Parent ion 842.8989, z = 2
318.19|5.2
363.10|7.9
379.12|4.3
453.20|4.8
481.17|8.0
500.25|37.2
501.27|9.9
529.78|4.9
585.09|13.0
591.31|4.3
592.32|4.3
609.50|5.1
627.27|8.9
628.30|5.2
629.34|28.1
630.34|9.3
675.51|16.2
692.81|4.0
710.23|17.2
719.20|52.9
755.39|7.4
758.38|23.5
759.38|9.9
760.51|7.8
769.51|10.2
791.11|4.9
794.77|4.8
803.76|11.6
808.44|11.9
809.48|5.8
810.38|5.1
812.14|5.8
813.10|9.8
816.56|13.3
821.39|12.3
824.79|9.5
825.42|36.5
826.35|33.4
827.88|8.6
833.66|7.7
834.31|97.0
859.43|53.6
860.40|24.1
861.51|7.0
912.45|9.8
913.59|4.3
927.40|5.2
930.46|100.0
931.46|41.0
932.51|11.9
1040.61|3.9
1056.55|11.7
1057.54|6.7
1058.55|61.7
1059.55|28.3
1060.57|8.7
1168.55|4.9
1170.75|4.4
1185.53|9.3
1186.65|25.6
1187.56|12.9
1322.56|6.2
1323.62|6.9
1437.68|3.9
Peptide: FTSYQKATEEHSTR (high, 99%)
Molecular formula: C72H109N21O26; Theoretical neutral mass: 1683.7853 Da; Intensity explained: 72%; Backbone bonds with an ion: 11 of 13; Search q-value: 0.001; Precursor neutral mass: 1683.783 Da; Order not fixed by the main ion series: S12-R14
Labelled peaks: {"318.19": "b3-H2O", "363.10": "y3", "481.17": "b4-H2O", "500.25": "y4", "501.27": "y4 13C", "529.78": "y9++", "627.27": "b5", "629.34": "y5", "630.34": "y5 13C", "675.51": "y11++", "719.20": "y12++", "755.39": "b6", "758.38": "y6", "759.38": "y6 13C", "769.51": "y13++", "808.44": "b7-H2O", "834.31": "prec-H2O++", "859.43": "y7", "860.40": "y7 13C", "912.45": "y8-H2O", "913.59": "y8-H2O 13C", "927.40": "b8", "930.46": "y8", "931.46": "y8 13C", "1040.61": "y9-H2O", "1056.55": "b9", "1057.54": "b9 13C", "1058.55": "y9", "1059.55": "y9 13C", "1185.53": "b10", "1186.65": "y10", "1187.56": "y10 13C", "1322.56": "b11"}

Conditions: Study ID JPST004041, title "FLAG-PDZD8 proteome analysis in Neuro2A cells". Species: Mus musculus. Experimental condition: strain: Neuro2A; material: cells; extract: anti-FLAG immunoprecipitate, SDS-PAGE. Proteins were proteolysed with trypsin. Instrument: LTQ Orbitrap. Low-resolution MS/MS; allow 0.5 m/z on fragment masses.